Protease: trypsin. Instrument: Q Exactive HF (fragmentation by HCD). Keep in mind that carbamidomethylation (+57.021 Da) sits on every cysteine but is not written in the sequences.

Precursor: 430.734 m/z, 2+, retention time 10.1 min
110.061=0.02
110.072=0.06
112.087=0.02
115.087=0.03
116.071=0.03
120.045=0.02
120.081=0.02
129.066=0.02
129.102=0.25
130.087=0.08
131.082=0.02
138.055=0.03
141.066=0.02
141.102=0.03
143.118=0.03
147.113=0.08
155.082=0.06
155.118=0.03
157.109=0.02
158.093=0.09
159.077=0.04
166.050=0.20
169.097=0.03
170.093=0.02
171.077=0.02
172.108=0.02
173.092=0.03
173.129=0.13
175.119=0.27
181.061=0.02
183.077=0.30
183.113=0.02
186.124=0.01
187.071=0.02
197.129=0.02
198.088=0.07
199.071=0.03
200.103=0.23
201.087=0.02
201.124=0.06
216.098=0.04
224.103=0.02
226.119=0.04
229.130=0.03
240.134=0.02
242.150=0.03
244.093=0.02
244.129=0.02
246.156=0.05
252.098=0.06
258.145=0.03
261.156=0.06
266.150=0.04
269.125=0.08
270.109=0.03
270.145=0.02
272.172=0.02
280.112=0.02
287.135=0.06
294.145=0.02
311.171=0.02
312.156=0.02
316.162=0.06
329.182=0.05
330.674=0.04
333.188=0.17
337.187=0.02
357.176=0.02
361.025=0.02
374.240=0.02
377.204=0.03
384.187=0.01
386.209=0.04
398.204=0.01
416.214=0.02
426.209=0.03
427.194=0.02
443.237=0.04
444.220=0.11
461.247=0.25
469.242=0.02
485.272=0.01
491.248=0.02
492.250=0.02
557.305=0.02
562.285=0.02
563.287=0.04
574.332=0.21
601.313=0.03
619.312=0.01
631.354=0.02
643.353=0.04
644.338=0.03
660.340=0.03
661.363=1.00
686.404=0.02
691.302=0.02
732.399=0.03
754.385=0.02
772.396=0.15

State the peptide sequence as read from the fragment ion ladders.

The precursor has m/z 430.734 and charge 2+, which gives a neutral mass of 859.453 Da.

y series, read from the C-terminus, beginning at water plus a proton (19.018):
y1 175.119: +156.101 = R
y2 246.156: +71.037 = A
y3 333.188: +87.032 = S
y4 461.247: +128.059 = Q
y5 574.332: +113.085 = L/I
y6 661.363: +87.031 = S
From the final y ion to the full peptide (MH+): 199.10 = a gap that may be A + Q (this step gives no order)

b ladder, read from the N-terminal end, beginning with a proton (1.007):
b2 200.103: +199.096 = a gap that may be A + Q (this step gives no order)
b3 287.135: +87.032 = S

Together the steps give <gap 199.096>SLQSAR, with each open stretch written as its mass. Read L as L or I.

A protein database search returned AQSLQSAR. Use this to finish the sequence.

199.096 = AQ (calculated 199.096)
Peptide mass: 859.451 Da (calculated).

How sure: 99%
Peak assignments: y6 661.363, b2-17 183.077, y1 175.119, y4 461.247, b2 200.103, y5 574.332, y3 333.188, y7-17 772.396, internal-SL-28 173.129, y4-17 444.220, y1-17 158.093, b3-18 269.125, internal-QS-18 198.088, b3 287.135, internal-SL 201.124, y3-17 316.162, y2 246.156, internal-QSL 329.182, y6-18 643.353, y4-18 443.237, internal-SA 159.077, internal-QS 216.098, y7-18^2 386.209, y2-17 229.130, y6-17 644.338, b3-17 270.109, internal-LQ 242.150, internal-SLQS 416.214, internal-QSL-18 311.171, internal-SL-18 183.113, a2 172.108, internal-SA-28 131.082, R-17 immonium 112.087, y1-18 157.109, internal-SA-18 141.066, y5-17 557.305